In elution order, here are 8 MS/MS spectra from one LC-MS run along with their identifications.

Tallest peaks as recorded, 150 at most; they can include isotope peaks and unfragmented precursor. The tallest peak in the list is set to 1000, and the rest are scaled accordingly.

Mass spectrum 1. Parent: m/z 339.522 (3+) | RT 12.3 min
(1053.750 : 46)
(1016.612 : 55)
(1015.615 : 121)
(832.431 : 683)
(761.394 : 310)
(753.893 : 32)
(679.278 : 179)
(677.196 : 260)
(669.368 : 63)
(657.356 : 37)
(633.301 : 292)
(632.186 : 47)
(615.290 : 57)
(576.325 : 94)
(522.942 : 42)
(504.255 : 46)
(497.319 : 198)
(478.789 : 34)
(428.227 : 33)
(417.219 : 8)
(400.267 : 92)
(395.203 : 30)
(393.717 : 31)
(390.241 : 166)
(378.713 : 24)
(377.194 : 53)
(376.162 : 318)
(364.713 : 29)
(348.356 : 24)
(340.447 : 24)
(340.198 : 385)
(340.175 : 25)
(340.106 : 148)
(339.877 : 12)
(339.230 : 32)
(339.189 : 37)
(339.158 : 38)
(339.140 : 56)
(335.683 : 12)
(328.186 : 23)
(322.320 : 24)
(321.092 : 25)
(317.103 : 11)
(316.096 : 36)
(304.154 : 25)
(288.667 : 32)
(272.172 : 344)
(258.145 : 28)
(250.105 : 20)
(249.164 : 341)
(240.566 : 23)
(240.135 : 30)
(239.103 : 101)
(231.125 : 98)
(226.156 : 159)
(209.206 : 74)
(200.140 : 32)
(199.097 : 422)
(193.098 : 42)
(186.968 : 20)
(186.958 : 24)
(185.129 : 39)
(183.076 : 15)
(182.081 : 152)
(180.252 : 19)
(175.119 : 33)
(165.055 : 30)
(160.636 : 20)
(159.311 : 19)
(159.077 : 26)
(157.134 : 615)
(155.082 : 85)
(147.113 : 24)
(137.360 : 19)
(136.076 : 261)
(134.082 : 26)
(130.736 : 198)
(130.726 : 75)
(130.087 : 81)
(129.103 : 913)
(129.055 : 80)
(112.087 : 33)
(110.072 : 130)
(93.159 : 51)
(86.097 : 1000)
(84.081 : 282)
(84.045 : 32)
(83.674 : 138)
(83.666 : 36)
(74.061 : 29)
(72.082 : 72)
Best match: AIAKEKHGY
Estimated confidence: 0.99
Not ruled out: -
Marked peaks: 182.081 = y1, 239.103 = y2, 376.162 = y3, 504.255 = y4, 633.301 = y5, 761.394 = y6, 832.431 = y7, 185.129 = b2, 615.290 = y5-H2O, 157.134 = a2, 200.140 = AK internal, 240.135 = KE-H2O internal, 258.145 = KE internal, 377.194 = EKH-H2O internal, 395.203 = EKH internal, 84.045 = immonium E-H2O, 84.081 = immonium K-NH3, 86.097 = immonium L/I, 110.072 = immonium H, 136.076 = immonium Y

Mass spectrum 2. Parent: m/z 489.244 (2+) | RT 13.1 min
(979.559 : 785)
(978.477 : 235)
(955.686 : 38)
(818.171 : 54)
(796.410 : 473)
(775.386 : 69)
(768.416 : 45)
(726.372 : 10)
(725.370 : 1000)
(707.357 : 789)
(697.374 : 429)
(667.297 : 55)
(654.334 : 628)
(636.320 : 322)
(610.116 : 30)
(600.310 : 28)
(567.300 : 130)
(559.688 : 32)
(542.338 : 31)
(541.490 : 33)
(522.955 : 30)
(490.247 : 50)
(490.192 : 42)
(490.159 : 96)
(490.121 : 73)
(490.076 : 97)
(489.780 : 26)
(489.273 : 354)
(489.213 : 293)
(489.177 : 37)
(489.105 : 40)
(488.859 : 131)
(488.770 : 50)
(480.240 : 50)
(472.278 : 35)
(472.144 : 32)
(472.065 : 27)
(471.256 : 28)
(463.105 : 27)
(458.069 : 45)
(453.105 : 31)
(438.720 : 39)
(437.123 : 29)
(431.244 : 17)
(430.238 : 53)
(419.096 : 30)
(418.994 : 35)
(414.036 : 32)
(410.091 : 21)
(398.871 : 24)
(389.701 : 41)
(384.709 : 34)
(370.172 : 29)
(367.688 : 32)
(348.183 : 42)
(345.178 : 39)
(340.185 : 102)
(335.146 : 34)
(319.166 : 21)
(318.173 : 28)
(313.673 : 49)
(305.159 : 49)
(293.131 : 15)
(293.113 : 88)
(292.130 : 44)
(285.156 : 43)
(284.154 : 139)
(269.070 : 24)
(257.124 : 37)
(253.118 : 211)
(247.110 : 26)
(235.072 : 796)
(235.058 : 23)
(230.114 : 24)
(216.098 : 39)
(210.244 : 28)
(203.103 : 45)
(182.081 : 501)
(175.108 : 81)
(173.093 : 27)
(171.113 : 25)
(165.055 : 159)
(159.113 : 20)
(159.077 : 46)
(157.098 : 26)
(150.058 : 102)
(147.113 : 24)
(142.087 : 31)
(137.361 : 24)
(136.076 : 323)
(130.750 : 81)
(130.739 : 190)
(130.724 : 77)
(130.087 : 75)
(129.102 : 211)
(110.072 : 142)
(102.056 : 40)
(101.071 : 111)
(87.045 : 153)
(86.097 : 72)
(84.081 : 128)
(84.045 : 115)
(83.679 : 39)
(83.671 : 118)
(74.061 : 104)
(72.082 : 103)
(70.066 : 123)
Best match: TTARHSAAY
Estimated confidence: 0.99
Not ruled out: -
Marked peaks: 182.081 = y1, 253.118 = y2, 775.386 = y7, 438.720 = y8 2+, 203.103 = b2, 430.238 = b4, 567.300 = b5, 284.154 = b5 2+, 654.334 = b6, 725.370 = b7, 796.410 = b8, 636.320 = b6-H2O, 707.357 = b7-H2O, 389.701 = b8-H2O 2+, 74.061 = a1, 175.108 = a2, 697.374 = a7, 768.416 = a8, 480.240 = prec-H2O 2+, 159.077 = SA internal, 173.093 = TA internal, 230.114 = SAA internal, 110.072 = immonium H, 136.076 = immonium Y, 431.244 = b4 M+1, 726.372 = b7 M+1

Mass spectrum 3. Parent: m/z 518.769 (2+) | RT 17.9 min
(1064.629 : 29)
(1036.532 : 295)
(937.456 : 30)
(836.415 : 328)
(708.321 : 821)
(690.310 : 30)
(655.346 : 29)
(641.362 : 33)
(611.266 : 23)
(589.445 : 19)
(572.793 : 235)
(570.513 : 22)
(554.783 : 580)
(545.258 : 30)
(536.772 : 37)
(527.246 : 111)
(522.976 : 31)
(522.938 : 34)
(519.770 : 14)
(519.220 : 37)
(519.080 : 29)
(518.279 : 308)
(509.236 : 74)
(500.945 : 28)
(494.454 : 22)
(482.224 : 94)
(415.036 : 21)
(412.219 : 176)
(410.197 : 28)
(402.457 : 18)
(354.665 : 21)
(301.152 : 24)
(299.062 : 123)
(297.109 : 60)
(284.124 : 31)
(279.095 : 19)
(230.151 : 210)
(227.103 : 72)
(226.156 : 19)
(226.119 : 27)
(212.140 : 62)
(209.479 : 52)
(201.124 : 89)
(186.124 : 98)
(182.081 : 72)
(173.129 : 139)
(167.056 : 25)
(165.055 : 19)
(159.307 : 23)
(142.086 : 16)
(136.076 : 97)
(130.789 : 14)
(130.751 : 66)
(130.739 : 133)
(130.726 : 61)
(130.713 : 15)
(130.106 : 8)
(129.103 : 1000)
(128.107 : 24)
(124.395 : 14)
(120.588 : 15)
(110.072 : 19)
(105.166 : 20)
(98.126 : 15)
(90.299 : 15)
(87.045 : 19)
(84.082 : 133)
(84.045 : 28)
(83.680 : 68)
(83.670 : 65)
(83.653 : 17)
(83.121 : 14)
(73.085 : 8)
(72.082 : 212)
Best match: VTKPEGKDY
Estimated confidence: 0.99
Not ruled out: -
Marked peaks: 182.081 = y1, 297.109 = y2, 482.224 = y4, 611.266 = y5, 708.321 = y6, 354.665 = y6 2+, 836.415 = y7, 937.456 = y8, 201.124 = b2, 279.095 = y2-H2O, 690.310 = y6-H2O, 410.197 = y7-NH3 2+, 173.129 = a2, 1036.532 = prec, 284.124 = PEG internal, 301.152 = GKD internal, 412.219 = KPEG internal, 527.246 = PEGKD internal, 72.082 = immonium V, 84.045 = immonium E-H2O, 84.082 = immonium K-NH3, 136.076 = immonium Y, 73.085 = immonium V M+1

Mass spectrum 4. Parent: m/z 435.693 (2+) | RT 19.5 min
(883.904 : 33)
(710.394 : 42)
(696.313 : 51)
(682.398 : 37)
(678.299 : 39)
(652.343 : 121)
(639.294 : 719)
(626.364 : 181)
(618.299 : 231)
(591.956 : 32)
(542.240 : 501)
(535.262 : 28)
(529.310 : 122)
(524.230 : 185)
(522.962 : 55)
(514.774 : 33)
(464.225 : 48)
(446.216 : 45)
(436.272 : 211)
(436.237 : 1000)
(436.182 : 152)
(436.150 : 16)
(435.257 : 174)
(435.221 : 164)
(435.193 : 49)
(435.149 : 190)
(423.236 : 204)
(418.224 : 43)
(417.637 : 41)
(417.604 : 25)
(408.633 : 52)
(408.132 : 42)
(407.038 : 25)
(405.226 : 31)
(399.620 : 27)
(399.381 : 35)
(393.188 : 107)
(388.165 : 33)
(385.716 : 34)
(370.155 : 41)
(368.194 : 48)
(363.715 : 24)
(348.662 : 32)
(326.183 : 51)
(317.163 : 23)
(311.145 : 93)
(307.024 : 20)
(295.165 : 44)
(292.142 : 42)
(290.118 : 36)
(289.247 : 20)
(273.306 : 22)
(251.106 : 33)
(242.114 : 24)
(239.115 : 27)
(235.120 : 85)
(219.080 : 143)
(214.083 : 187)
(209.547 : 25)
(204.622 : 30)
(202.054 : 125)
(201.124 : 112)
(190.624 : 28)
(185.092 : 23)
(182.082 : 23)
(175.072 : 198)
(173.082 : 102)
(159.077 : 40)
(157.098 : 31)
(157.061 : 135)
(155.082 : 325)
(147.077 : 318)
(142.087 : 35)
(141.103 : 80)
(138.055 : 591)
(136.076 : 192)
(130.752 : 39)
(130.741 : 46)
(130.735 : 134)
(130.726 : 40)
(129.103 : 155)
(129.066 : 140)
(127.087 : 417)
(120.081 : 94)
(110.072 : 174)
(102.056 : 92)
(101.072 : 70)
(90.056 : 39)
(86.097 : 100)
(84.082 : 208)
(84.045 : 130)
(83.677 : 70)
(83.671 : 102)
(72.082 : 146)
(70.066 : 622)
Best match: SSGPPGHTM
Estimated confidence: 0.98
Not ruled out: -
Marked peaks: 251.106 = y2, 388.165 = y3, 542.240 = y5, 639.294 = y6, 696.313 = y7, 348.662 = y7 2+, 175.072 = b2, 370.155 = y3-H2O, 524.230 = y5-H2O, 311.145 = y6-H2O 2+, 678.299 = y7-H2O, 157.061 = b2-H2O, 214.083 = b3-H2O, 147.077 = a2, 242.114 = SGP internal, 292.142 = PGH internal, 393.188 = PGHT internal, 70.066 = immonium P, 110.072 = immonium H

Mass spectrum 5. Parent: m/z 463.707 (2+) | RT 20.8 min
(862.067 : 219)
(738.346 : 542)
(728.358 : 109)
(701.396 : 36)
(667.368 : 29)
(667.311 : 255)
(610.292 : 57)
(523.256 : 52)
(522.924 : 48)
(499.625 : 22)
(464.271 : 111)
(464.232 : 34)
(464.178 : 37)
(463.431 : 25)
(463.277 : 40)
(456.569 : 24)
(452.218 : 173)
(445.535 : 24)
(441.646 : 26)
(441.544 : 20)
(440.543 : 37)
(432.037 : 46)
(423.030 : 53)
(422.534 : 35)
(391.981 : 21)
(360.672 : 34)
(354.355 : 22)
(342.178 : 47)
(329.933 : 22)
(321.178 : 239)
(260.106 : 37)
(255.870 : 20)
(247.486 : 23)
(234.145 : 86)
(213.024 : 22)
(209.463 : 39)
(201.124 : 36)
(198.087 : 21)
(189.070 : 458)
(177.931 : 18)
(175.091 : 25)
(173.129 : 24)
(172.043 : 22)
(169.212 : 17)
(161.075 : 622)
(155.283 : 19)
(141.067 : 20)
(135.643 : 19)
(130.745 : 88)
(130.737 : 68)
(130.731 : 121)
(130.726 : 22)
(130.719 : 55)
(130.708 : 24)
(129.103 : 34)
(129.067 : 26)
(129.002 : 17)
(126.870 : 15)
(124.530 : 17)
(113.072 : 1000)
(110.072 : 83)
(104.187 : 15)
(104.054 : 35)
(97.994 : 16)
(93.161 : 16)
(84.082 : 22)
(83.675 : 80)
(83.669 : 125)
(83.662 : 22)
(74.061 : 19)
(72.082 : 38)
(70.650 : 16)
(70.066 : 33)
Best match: GMAGSAMSSK
Estimated confidence: 0.99
Not ruled out: -
Marked peaks: 234.145 = y2, 321.178 = y3, 452.218 = y4, 523.256 = y5, 610.292 = y6, 667.311 = y7, 738.346 = y8, 189.070 = b2, 260.106 = b3, 129.103 = y1-H2O, 360.672 = y8-H2O 2+, 161.075 = a2, 129.067 = AG internal, 84.082 = immonium K-NH3, 104.054 = immonium M

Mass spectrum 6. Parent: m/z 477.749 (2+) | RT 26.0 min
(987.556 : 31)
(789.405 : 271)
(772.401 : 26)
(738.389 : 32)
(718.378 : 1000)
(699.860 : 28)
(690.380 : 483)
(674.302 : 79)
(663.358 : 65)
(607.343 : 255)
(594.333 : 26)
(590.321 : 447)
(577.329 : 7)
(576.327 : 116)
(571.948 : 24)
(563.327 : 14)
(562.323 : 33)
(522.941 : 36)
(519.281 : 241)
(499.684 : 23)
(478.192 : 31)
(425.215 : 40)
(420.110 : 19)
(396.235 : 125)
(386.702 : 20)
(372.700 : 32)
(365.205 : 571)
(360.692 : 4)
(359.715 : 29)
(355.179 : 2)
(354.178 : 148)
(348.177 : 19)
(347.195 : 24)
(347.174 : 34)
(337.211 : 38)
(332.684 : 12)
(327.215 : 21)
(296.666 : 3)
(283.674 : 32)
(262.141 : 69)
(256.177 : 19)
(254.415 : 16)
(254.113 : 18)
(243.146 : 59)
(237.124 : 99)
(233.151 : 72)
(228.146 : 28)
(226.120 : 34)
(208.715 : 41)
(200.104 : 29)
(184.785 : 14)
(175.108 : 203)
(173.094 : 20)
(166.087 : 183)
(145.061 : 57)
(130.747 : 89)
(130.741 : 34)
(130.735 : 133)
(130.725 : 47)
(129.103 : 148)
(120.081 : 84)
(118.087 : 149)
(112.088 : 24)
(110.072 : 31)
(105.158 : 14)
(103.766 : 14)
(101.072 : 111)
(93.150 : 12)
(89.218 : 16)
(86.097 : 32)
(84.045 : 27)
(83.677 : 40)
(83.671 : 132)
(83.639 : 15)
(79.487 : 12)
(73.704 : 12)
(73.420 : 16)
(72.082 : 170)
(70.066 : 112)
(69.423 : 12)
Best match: RAHPGAQAF
Estimated confidence: 0.99
Not ruled out: -
Marked peaks: 166.087 = y1, 237.124 = y2, 228.146 = b2, 365.205 = b3, 519.281 = b5, 590.321 = b6, 718.378 = b7, 347.174 = y3-H2O, 347.195 = b3-H2O, 337.211 = a3, 562.323 = a6, 690.380 = a7, 200.104 = AQ internal, 226.120 = PGA internal, 354.178 = PGAQ internal, 425.215 = PGAQA internal, 70.066 = immonium P, 84.045 = immonium Q-NH3, 101.072 = immonium Q, 110.072 = immonium H, 112.088 = immonium R-NH3, 120.081 = immonium F, 355.179 = PGAQ internal M+1, 563.327 = a6 M+1

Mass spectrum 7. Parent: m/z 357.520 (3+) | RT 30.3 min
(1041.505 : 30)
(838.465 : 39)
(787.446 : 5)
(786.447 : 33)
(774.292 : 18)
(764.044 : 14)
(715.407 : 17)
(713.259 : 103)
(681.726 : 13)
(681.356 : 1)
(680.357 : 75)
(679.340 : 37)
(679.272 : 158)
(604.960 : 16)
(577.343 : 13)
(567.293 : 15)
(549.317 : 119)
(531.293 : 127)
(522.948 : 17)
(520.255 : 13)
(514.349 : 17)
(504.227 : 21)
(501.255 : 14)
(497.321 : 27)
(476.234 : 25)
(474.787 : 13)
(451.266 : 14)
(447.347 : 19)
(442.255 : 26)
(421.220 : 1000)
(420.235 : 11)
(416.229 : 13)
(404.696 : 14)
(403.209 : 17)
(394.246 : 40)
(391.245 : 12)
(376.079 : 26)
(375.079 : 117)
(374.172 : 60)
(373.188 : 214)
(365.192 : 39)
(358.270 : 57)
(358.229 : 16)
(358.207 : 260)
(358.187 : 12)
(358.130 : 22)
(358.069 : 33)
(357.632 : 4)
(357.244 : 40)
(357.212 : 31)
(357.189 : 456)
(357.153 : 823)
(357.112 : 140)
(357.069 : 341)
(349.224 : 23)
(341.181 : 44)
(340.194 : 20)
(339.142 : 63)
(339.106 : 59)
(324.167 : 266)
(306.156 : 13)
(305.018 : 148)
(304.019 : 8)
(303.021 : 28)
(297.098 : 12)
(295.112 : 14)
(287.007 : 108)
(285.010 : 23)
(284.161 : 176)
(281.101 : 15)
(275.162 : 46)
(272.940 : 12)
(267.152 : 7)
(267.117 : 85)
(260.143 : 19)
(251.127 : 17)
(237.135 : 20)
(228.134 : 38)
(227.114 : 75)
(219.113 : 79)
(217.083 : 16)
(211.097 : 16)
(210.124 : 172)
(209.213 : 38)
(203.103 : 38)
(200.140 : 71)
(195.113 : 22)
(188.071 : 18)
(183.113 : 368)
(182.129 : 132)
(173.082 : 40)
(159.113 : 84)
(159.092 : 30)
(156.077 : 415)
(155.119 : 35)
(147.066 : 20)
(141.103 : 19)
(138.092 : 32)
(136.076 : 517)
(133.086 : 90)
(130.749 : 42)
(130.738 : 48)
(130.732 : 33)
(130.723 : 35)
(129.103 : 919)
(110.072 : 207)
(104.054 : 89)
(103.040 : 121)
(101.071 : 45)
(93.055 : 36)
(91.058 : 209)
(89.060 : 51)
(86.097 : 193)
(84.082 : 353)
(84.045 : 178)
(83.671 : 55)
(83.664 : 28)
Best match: QVYMKPPAH
Estimated confidence: 0.99
Not ruled out: -
Marked peaks: 156.077 = y1, 227.114 = y2, 324.167 = y3, 421.220 = y4, 549.317 = y5, 275.162 = y5 2+, 680.357 = y6, 228.134 = b2, 306.156 = y3-H2O, 403.209 = y4-H2O, 210.124 = b2-H2O, 373.188 = b3-H2O, 374.172 = b3-NH3, 504.227 = b4-H2O, 365.192 = b6-H2O 2+, 101.071 = a1, 200.140 = a2, 394.246 = KPPA internal, 84.045 = immonium Q-NH3, 84.082 = immonium K-NH3, 104.054 = immonium M, 110.072 = immonium H, 136.076 = immonium Y, 681.356 = y6 M+1

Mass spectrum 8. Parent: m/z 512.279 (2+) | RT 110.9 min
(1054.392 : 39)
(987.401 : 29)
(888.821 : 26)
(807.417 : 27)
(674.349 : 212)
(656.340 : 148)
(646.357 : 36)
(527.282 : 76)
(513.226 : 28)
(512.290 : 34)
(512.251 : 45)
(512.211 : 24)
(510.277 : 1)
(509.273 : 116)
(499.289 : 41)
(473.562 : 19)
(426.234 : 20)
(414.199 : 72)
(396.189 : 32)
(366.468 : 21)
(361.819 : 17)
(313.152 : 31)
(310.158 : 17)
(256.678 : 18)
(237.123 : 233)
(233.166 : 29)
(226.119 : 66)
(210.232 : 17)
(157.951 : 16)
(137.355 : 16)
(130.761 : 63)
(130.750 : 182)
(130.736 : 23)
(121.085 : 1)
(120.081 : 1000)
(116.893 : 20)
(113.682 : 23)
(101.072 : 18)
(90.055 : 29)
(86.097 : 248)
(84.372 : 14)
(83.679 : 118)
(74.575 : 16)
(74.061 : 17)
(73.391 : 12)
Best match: TPQSIFIFA
Estimated confidence: 0.99
Not ruled out: -
Marked peaks: 90.055 = y1, 237.123 = y2, 414.199 = b4, 527.282 = b5, 674.349 = b6, 396.189 = b4-H2O, 509.273 = b5-H2O, 656.340 = b6-H2O, 74.061 = a1, 499.289 = a5, 646.357 = a6, 226.119 = PQ internal, 313.152 = PQS internal, 426.234 = PQSI internal, 86.097 = immonium L/I, 101.072 = immonium Q, 120.081 = immonium F, 121.085 = immonium F M+1, 510.277 = b5-H2O M+1

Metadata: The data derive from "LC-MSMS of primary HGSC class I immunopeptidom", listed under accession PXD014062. Sample: Homo sapiens. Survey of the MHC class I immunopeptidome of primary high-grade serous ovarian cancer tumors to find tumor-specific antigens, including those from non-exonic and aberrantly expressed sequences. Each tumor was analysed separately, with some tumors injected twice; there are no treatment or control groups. Tumor homogenized in CHAPS lysis buffer; MHC class I peptides immunoprecipitated with W6/32 antibody beads, dried; nano-LC C18 56-min gradient on Q Exactive HF, data-dependent top-20 MS/MS. Experimental condition: material: ovarian tumor tissue; clinical group: high-grade serous ovarian carcinoma; extract: MHC class I immunoprecipitated peptides (W6/32). Was there a digestion step? No, the peptides were measured without protease treatment. These spectra were measured on Q Exactive HF.